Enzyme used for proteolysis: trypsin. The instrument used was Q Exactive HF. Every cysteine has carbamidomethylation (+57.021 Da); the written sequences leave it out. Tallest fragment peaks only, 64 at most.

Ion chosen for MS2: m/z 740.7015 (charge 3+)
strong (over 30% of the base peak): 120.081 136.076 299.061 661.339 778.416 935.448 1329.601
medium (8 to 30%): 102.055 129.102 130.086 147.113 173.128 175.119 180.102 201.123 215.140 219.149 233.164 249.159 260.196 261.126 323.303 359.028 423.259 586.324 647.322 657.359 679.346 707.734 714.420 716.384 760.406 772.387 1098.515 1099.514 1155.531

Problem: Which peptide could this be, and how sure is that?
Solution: IM[+15.9949]LGTFVLSSGYYDAYYLK
Confidence in the match: 0.99

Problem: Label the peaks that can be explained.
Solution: imm. F at 120.081; y1-H2O at 129.102; y1-NH3 at 130.086; imm. Y at 136.076; y1 at 147.113; int LS-CO at 173.128; int LS at 201.123; y2 at 260.196; b2 at 261.126; y3 at 423.259; y4 at 586.324; y5 at 657.359; b6-H2O at 661.339; b6 at 679.346; b7-CH4SO at 714.420; b7-H2O at 760.406; y6 at 772.387; b7 at 778.416; y7 at 935.448; y8 at 1098.515; y8 iso1 at 1099.514; y9 at 1155.531; y11 at 1329.601

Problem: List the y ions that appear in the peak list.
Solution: y1, y2, y3, y4, y5, y6, y7, y8, y9 and y11.

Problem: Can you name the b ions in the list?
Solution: b2, b6 and b7.